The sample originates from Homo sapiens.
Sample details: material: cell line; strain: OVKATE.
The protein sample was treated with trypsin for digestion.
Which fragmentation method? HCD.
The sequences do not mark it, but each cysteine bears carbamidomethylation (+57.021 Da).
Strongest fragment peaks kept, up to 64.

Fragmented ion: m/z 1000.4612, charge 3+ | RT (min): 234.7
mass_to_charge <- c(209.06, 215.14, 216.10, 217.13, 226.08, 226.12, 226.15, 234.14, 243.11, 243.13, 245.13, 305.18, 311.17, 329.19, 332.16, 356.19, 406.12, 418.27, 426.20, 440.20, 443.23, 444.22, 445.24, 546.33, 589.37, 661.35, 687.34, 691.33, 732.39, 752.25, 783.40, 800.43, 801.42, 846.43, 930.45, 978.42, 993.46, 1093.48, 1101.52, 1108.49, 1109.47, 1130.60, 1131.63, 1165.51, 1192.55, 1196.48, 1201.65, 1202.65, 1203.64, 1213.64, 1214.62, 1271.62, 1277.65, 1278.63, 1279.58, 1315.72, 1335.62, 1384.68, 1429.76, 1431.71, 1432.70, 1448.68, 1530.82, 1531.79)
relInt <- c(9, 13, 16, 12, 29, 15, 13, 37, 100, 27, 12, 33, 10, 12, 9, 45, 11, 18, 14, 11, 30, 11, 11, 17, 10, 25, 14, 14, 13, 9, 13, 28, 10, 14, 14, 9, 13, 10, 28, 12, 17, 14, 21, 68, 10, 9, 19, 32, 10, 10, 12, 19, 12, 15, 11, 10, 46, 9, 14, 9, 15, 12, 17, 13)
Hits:
  NQISPFISQMCNMLGLGDM[Oxidation]NADQLASK, near certain, 99%
Chemical formula: C124H203N35O43S4 | Theoretical neutral mass: 2998.3657 Da | Mass error: -1.3 ppm | Measured neutral mass: 2998.362 Da
Fragment assignments: 216.10 = internal SQ, 217.13 = internal PF-CO, 226.08 = b2-NH3+, 234.14 = y2+, 243.11 = b2+, 245.13 = internal PF, 305.18 = y3+, 332.16 = internal SPF, 356.19 = b3+, 406.12 = internal MCN, 418.27 = y4+, 426.20 = b4-NH3+, 443.23 = b4+, 445.24 = internal ISPF, 546.33 = y5+, 661.35 = y6+, 687.34 = b6+, 732.39 = y7+, 783.40 = b7-NH3+, 800.43 = b7+, 846.43 = y8+, 993.46 = y9+, 1101.52 = y11-CH4SO+, 1108.49 = y10+, 1165.51 = y11+, 1271.62 = y13-CH4SO+, 1335.62 = y13+, 1448.68 = y14+